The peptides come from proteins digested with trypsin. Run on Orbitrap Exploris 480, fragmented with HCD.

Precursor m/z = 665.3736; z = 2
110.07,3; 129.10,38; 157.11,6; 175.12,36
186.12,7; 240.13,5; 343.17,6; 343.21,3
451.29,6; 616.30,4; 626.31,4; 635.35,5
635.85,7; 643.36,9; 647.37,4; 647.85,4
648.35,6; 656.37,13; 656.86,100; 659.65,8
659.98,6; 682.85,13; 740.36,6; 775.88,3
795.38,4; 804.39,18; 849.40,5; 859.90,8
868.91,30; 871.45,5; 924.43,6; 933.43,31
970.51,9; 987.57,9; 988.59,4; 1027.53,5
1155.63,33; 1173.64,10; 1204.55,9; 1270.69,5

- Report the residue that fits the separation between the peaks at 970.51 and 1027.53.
  The two peaks differ by 57.02; this matches glycine (G), residue mass 57.02.

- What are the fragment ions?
  y1-H2O: 157.11
y1: 175.12
internal-GK: 186.12
y3-NH3: 343.21
precursor-H2O^2: 656.37
precursor-NH3^2: 656.86
b8: 871.45
b9: 970.51
y9: 987.57
b10: 1027.53
b11: 1155.63
y11: 1173.64

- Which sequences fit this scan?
  RGEGAWTLVGKR
Estimated probability: 99%
Alternative assignments: -

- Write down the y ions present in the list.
  y1, y9 and y11.

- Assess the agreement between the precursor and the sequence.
  Against the calculated m/z of 665.3729, the error is +1.0 ppm.